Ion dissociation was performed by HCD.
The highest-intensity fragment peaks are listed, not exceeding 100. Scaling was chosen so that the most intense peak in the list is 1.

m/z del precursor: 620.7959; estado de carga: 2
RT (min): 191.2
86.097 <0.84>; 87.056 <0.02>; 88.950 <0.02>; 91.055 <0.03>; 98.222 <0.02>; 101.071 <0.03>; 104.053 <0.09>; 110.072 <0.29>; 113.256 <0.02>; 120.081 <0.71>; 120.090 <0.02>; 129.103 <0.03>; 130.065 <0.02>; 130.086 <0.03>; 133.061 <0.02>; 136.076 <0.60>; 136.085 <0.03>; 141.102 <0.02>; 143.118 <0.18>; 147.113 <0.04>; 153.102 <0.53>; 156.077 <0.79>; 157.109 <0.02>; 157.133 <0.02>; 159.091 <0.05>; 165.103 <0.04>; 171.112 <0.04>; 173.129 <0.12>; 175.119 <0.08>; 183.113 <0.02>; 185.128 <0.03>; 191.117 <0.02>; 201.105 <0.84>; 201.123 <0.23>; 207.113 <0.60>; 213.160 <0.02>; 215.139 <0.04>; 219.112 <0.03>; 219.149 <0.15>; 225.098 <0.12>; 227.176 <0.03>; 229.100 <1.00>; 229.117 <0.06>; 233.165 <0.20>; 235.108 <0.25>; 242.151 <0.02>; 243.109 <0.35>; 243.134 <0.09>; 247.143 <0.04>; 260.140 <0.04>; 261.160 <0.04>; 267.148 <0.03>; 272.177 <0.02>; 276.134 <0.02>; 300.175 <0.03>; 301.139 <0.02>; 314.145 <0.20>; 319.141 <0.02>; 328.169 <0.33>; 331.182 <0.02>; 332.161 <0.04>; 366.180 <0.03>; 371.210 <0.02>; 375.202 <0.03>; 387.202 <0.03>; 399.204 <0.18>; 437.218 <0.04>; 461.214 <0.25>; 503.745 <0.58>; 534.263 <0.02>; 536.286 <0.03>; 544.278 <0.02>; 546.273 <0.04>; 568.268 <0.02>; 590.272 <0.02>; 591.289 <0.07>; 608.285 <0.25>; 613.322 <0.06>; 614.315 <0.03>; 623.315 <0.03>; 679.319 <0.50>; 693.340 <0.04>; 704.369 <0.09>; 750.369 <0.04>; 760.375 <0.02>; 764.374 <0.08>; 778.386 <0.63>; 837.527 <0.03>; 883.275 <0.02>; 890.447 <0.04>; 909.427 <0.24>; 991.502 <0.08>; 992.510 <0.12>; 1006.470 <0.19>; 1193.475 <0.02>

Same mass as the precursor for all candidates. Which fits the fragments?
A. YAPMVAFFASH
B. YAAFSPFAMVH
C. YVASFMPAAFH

A, YAPMVAFFASH.

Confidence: 99%
Peak labels:
104.053,imm M
110.072,imm H
120.081,imm F
136.076,imm Y
143.118,internal VA-CO
156.077,y1
171.112,internal VA
191.117,internal AF-CO
201.105,internal PM-CO
207.113,a2
219.112,internal AF
225.098,y2-H2O
229.100,internal PM
235.108,b2
243.109,y2
314.145,y3
328.169,internal PMV
332.161,b3
366.180,internal AFF
399.204,internal APMV
437.218,internal AFFA
461.214,y4
503.745,y9(2+)
546.273,internal PMVAF
590.272,y5-H2O
608.285,y5
679.319,y6
693.340,internal PMVAFF
760.375,y7-H2O
778.386,y7
909.427,y8